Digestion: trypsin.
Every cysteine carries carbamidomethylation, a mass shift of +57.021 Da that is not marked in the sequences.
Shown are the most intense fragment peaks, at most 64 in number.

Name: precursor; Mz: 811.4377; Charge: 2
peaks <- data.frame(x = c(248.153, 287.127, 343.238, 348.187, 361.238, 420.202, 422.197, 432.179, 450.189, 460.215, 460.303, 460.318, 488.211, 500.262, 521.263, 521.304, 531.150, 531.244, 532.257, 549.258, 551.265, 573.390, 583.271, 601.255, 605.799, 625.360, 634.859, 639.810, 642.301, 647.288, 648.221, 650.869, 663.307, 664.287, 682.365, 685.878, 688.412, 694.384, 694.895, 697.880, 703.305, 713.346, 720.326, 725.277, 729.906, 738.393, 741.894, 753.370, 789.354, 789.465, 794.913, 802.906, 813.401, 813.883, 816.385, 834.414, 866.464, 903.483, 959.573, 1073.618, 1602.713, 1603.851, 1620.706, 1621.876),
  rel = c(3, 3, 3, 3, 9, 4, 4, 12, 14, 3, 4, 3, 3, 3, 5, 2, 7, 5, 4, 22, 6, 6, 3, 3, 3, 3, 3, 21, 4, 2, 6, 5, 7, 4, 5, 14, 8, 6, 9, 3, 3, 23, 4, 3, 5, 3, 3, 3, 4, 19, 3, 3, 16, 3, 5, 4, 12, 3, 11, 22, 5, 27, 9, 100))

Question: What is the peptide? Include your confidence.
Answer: YASQVNGLTDIVLTK (prob. 0.99)

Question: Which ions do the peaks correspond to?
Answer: 343.238 = y3-H2O, 361.238 = y3, 422.197 = a4, 432.179 = b4-H2O, 450.189 = b4, 460.318 = y4, 531.244 = b5-H2O, 549.258 = b5, 573.390 = y5, 650.869 = y12^2, 663.307 = b6, 685.878 = y13-NH3^2, 688.412 = y6, 694.384 = y13^2, 703.305 = b7-NH3, 720.326 = b7, 729.906 = y14^2, 789.465 = y7, 816.385 = b8-NH3, 959.573 = y9, 1073.618 = y10, 1621.876 = precursor

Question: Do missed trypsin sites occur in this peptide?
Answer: None were missed.

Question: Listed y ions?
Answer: y3, y4, y5, y6, y7, y9, y10, y12, y13 and y14.

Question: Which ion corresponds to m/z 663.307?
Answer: The signal at m/z 663.307 corresponds to b6, namely the first 6 residues (YASQVN), charge 1+.

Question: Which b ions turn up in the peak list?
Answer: b4, b5, b6 and b7.